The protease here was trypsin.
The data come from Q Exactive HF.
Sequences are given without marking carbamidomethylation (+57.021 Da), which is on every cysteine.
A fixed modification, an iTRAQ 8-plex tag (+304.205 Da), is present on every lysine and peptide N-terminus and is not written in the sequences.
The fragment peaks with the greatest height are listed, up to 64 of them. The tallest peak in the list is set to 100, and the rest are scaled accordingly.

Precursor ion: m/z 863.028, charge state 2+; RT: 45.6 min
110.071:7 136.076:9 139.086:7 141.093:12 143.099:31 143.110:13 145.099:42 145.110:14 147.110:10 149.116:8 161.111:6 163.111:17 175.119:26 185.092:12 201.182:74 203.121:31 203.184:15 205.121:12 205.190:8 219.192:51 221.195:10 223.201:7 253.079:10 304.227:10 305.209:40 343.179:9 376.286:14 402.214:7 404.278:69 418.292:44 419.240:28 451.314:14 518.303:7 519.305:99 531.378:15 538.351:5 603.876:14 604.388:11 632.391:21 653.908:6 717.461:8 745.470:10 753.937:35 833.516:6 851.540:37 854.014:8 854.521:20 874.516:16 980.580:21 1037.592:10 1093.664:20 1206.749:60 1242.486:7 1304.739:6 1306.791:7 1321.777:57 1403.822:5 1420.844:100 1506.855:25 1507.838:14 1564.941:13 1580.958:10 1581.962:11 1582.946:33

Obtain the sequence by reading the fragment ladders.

With m/z 863.028 and charge 2+, the precursor has a neutral mass of 1724.041 Da.

Beginning at water plus a proton (19.018), read the y ions from the C-terminus:
y1 175.119: +156.101 = R
y3 419.240: +244.121 = perhaps F + P, or L/I + M (order unknown)
y4 851.540: +432.300 = K(+304.21)
y5 980.580: +129.040 = E
y6 1093.664: +113.084 = L/I
y7 1206.749: +113.085 = L/I
y8 1321.777: +115.028 = D
Subtracting the last y ion from MH+: 403.27 = V with the terminal +304.21

With a proton (1.007) as the starting point, the b ladder from the N-terminus reads:
b1 404.278: +403.271 = V with the terminal +304.21
b2 519.305: +115.027 = D
b3 632.391: +113.086 = L/I
b4 745.470: +113.079 = L/I
b5 874.516: +129.046 = E

The steps fix VDLLEK[gap 244.121]R, where a mass stands for residues that they leave open. Each L may be isoleucine.

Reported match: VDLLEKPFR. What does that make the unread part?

PF weighs 244.121, for the gap of 244.121.
The whole peptide comes to 1724.045 Da, against 1724.041 measured.

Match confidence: 0.99
Matched peaks:
b2: 519.305
b1: 404.278
y7: 1206.749
y8: 1321.777
y4: 851.540
y3: 419.240
y1: 175.119
y5: 980.580
b3: 632.391
p-NH3²⁺: 854.521
y6: 1093.664
b5: 874.516
a1: 376.286
y7²⁺: 603.876
a3: 604.388
b4: 745.470
p-H2O²⁺: 854.014
y3-NH3: 402.214
b6²⁺: 653.908
y8-NH3: 1304.739